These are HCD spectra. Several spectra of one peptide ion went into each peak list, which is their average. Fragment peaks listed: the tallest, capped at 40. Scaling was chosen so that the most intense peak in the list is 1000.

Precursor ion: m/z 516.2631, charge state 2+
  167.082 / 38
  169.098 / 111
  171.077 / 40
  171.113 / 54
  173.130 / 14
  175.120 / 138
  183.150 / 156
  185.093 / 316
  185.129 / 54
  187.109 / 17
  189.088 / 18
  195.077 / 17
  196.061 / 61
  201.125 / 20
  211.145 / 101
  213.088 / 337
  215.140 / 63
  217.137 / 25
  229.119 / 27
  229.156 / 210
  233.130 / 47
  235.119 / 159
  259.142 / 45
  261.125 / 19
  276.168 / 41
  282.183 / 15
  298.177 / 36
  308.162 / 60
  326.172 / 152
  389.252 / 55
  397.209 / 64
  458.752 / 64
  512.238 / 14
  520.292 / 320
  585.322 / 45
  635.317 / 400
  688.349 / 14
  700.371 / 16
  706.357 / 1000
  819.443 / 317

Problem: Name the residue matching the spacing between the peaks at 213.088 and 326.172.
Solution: The gap equals 113.084 and corresponds to leucine or isoleucine (L/I), which has a residue mass of 113.084.

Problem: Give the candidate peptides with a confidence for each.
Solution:
1) DPIADMLTR 0.99

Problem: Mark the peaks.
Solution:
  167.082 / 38 n/a
  169.098 / 111 n/a
  171.077 / 40 n/a
  171.113 / 54 n/a
  173.130 / 14 n/a
  175.120 / 138 y1
  183.150 / 156 internal PI-CO
  185.093 / 316 a2
  185.129 / 54 internal IA
  187.109 / 17 n/a
  189.088 / 18 n/a
  195.077 / 17 b2-H2O
  196.061 / 61 n/a
  201.125 / 20 n/a
  211.145 / 101 internal PI
  213.088 / 337 b2
  215.140 / 63 internal LT
  217.137 / 25 n/a
  229.119 / 27 n/a
  229.156 / 210 n/a
  233.130 / 47 n/a
  235.119 / 159 n/a
  259.142 / 45 y2-NH3
  261.125 / 19 n/a
  276.168 / 41 y2
  282.183 / 15 internal PIA
  298.177 / 36 a3
  308.162 / 60 b3-H2O
  326.172 / 152 b3
  389.252 / 55 y3
  397.209 / 64 b4
  458.752 / 64 y8++
  512.238 / 14 b5
  520.292 / 320 y4
  585.322 / 45 n/a
  635.317 / 400 y5
  688.349 / 14 y6-H2O
  700.371 / 16 n/a
  706.357 / 1000 y6
  819.443 / 317 y7

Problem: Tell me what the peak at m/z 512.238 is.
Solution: The peak at m/z 512.238 is the ion b5, which here means the first 5 residues (DPIAD), charge 1+.